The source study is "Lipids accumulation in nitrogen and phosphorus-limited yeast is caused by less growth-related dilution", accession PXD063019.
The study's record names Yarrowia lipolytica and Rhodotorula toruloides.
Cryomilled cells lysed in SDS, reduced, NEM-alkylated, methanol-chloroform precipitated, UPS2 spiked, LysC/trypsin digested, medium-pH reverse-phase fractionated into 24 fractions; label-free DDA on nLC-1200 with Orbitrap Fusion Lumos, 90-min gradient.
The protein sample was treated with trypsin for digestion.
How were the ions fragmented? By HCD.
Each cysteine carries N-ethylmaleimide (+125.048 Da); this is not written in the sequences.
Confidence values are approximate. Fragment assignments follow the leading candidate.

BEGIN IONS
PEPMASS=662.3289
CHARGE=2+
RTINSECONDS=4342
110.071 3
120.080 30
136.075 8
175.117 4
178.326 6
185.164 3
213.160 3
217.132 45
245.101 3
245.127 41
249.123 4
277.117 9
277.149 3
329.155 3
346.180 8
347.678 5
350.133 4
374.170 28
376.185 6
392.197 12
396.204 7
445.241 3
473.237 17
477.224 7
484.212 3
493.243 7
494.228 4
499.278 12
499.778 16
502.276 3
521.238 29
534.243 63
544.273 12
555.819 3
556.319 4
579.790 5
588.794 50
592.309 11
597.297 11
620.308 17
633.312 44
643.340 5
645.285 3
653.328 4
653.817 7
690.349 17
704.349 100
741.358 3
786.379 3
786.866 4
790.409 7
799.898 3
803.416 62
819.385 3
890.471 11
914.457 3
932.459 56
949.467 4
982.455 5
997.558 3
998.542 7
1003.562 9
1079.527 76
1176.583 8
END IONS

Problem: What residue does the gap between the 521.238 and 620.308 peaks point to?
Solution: Between the peaks lies a gap of 99.070, matching valine (V), for which the residue mass is 99.068.

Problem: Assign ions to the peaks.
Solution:
m/z 175.117: y1
m/z 346.180: y3
m/z 477.224: y4
m/z 534.243: y5
m/z 633.312: y6
m/z 704.349: y7
m/z 803.416: y8
m/z 932.459: y9
m/z 1079.527: y10
m/z 1176.583: y11
m/z 588.794: y11++
m/z 245.127: b2
m/z 392.197: b3
m/z 521.238: b4
m/z 620.308: b5
m/z 790.409: b7
m/z 329.155: y3-NH3
m/z 914.457: y9-H2O
m/z 579.790: y11-H2O++
m/z 217.132: a2
m/z 493.243: a4
m/z 592.309: a5
m/z 653.328: precursor-H2O++
m/z 653.817: precursor-NH3++
m/z 249.123: int(FE-CO)
m/z 277.117: int(FE)
m/z 374.170: int(PFE)
m/z 376.185: int(FEV)
m/z 473.237: int(PFEV)
m/z 544.273: int(PFEVA)
m/z 643.340: int(PFEVAV)
m/z 120.080: imm(F)

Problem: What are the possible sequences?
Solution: FPFEVAVGMNGR (confidence 0.99)

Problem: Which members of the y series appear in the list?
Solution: y1, y3, y4, y5, y6, y7, y8, y9, y10 and y11.

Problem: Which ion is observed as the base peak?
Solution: You are looking at y7 at m/z 704.349, which corresponds to the last 7 residues (AVGMNGR), charge 1+.

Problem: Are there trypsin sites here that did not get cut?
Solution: Count: 0.